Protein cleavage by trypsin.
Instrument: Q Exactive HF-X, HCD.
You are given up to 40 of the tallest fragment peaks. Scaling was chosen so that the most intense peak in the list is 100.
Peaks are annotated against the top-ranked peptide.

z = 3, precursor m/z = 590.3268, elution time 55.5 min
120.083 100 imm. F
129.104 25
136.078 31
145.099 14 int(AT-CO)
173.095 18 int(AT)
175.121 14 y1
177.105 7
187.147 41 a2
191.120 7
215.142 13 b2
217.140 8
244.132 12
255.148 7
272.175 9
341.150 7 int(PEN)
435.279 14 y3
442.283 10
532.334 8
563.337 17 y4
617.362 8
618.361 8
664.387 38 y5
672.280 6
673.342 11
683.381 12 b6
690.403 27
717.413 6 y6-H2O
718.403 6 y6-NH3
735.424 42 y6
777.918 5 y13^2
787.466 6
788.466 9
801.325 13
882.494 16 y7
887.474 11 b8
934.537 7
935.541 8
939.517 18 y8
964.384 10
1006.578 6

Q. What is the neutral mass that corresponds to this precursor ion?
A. 1767.959 Da, which is the difference m/z − 1.00728 multiplied by 3.

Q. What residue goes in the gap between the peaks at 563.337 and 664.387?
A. The gap is 101.050, which matches threonine (T), residue mass 101.048.

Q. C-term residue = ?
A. Arginine (R).

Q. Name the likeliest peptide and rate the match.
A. TIKPENFGFATQFLR
Match confidence: 0.99

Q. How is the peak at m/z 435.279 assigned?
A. That's y3 at m/z 435.279, in other words the last 3 residues (FLR), charge 1+.

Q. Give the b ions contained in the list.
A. b2, b6 and b8.

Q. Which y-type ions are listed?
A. y1, y3, y4, y5, y6, y7, y8 and y13.